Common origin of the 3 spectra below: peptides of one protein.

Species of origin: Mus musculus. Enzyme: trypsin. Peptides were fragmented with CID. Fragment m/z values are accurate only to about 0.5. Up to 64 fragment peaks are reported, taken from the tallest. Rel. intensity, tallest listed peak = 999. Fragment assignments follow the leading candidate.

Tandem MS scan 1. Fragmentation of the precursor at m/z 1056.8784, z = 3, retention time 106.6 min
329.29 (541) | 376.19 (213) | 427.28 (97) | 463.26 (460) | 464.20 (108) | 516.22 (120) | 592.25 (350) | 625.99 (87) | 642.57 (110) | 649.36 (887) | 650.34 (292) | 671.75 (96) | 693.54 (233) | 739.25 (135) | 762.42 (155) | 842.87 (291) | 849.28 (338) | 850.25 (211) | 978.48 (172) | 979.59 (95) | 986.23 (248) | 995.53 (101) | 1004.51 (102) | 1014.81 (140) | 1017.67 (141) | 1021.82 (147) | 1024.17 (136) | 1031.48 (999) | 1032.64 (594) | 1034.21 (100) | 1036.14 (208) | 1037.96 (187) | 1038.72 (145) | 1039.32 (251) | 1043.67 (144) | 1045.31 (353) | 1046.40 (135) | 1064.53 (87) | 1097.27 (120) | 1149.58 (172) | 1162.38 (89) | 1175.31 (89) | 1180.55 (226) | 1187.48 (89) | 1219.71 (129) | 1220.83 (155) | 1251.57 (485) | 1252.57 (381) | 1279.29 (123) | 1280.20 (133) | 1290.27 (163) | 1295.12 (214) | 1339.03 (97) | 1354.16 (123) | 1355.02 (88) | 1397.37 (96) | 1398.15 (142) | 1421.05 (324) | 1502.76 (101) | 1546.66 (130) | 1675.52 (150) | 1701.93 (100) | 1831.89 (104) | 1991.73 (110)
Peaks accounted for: y1 +K[+229.1629] at 376.19, y2 +S at 463.26, y3 +E at 592.25, y4 +G at 649.36, y5 +L at 762.42, y6 +S at 849.28, y7 +E at 978.48, y9 +SD at 1180.55, y10 +A at 1251.57, y23^2 at 1295.12, y26^2 +PPG at 1421.05, b1 +[+229.1629]-V at 329.29, b5 at 693.54, b9 at 1031.48, b15 at 1701.93, b25^2 at 1354.16, b26^2 +S at 1397.37, b18-18^2 at 986.23, b24-18^2 at 1280.20, y2+i at 464.20, y4+i at 650.34, y6+i at 850.25, y7+i at 979.59, b9+i at 1032.64, y10+i at 1252.57
Leading candidate: [+229.1629]-VPPGIGPAIPEEDTVESASDESLGESK[+229.1629] 0.99

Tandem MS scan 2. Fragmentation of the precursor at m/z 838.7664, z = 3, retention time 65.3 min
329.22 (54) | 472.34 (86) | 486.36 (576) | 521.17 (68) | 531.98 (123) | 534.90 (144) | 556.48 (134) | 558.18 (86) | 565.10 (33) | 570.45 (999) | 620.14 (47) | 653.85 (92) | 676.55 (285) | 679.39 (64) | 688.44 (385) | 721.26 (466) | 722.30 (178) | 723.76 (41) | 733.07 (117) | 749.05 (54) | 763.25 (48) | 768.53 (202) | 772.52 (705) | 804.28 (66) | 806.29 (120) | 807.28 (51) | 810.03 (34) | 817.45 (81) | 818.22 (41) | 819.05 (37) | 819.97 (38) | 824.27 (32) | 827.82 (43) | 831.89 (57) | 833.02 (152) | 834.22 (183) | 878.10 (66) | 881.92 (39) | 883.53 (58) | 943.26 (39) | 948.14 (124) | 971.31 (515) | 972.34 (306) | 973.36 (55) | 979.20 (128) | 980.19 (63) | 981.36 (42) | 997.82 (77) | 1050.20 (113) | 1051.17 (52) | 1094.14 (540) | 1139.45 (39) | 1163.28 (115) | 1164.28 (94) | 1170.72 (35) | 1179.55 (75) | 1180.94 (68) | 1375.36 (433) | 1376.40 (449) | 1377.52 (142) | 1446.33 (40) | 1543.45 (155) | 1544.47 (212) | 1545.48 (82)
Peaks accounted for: y4 at 521.17, y5 +V at 620.14, y6 +E at 749.05, y7 +E at 878.10, y8 +T at 979.20, y9 +A at 1050.20, y10 +L at 1163.28, y12 +PD at 1375.36, y12^2 at 688.44, y13 +A at 1446.33, y14 +P at 1543.45, y14^2 at 772.52, b3 +[+229.1629]-TNL at 558.18, b4 +Y at 721.26, b5 +I at 834.22, b6 +H at 971.31, b6^2 at 486.36, b7^2 +P at 534.90, b8 +A at 1139.45, b8^2 at 570.45, b10^2 +PD at 676.55, b11^2 +L at 733.07, b12^2 +A at 768.53, b14^2 +TE at 883.53, b15^2 +E at 948.14, y14-18^2 at 763.25, a5 at 806.29, b4+i at 722.30, b6+i at 972.34, y8+i at 980.19, y9+i at 1051.17, y10+i at 1164.28, y12+i at 1376.40
Leading candidate: [+229.1629]-TNLYIHPAPDLATEEVSQMR 0.99

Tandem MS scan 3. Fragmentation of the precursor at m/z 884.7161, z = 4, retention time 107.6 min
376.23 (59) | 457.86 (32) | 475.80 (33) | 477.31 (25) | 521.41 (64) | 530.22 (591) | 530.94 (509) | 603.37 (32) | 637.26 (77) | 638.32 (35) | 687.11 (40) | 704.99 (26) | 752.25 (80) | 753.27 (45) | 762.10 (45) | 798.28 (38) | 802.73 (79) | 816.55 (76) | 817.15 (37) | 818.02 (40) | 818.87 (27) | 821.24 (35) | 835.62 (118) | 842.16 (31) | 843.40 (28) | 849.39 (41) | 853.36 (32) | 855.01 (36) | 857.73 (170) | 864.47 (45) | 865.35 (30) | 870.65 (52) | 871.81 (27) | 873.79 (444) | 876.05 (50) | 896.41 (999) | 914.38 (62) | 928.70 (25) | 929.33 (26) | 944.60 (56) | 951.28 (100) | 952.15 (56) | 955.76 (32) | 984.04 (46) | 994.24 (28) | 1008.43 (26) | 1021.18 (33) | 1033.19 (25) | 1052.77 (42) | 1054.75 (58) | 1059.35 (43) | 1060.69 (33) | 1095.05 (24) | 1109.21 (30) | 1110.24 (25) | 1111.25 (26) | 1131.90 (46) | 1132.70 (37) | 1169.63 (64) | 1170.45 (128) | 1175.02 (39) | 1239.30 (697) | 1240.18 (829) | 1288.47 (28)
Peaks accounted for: y1 +K[+229.1629] at 376.23, y2 +T at 477.31, y3 +C[+57.0215] at 637.26, y4 +D at 752.25, y7^2 +PPL at 530.22, y13^2 at 873.79, b12^2 at 896.41, b18^2 at 1239.30, y8-18 at 1170.45, y14^2 or b6-18 at 951.28, y3+i at 638.32, y4+i at 753.27
Leading candidate: [+229.1629]-LTEIPWLYYILRPSEDEEPPLDC[+57.0215]TK[+229.1629] 0.99

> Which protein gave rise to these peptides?
Diacylglycerol kinase eta (Dgkh, D3YXJ0).

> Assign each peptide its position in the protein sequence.
VPPGIGPAIPEEDTVESASDESLGESK (567-593), TNLYIHPAPDLATEEVSQMR (966-985), LTEIPWLYYILRPSEDEEPPLDCTK (1087-1111).

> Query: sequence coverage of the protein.
A total of 72 of 1211 residues (6%).